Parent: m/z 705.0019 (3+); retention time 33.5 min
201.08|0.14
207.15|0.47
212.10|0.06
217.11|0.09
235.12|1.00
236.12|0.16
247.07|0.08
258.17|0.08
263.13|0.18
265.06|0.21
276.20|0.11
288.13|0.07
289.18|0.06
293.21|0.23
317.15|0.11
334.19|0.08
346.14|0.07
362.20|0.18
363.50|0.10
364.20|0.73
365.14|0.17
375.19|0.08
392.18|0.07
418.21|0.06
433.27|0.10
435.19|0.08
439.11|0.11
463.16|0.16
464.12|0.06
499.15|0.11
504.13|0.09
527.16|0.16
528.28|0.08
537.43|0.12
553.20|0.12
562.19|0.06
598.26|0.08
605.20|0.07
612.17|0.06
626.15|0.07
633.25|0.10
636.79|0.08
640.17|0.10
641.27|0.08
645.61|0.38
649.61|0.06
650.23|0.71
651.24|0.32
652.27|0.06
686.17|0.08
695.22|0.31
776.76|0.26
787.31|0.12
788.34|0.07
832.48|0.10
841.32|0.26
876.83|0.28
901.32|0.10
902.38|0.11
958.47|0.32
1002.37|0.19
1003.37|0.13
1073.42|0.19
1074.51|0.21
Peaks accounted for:
276.20  y2 +EK
439.11  y3 +Y
553.20  y4 +N
650.23  y5 +P
787.31  y6 +H
901.32  y7 +N
1002.37  y8 +T
1073.42  y9 +A
537.43  y9(2+)
645.61  y11(2+) +SE
695.22  y12(2+) +V
776.76  y13(2+) +Y
841.32  y14(2+) +E
876.83  y15(2+) +A
362.20  b3 +VVY
433.27  b4 +A
562.19  b5 +E
633.25  y5-NH3
334.19  a3
651.24  y5 iso1
788.34  y6 iso1
1003.37  y8 iso1
Candidates, best first: {"VVYAEYVSEATNHPNYEK": 0.99}
Theoretical neutral mass: 2111.9800 Da | Share of listed intensity explained: 40% | Protein match: Thiol peroxidase (tpx, P80864) | Protein positions: 140-157 | Species: Bacillus subtilis | Measured neutral mass: 2111.984 Da | Order not shown by the fragments: V1-Y3, S8-E9, E17-K18

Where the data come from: The biological material was derived from Bacillus subtilis subsp. subtilis NCIB 3610 = ATCC 6051 = DSM 10. Recorded for this sample: strain: NCIB 3610; material: pellicle biofilm cells; time: 32 h. The digesting enzyme was trypsin. Fragment ions were generated by HCD. Expect fragment mass errors of up to 0.5 m/z.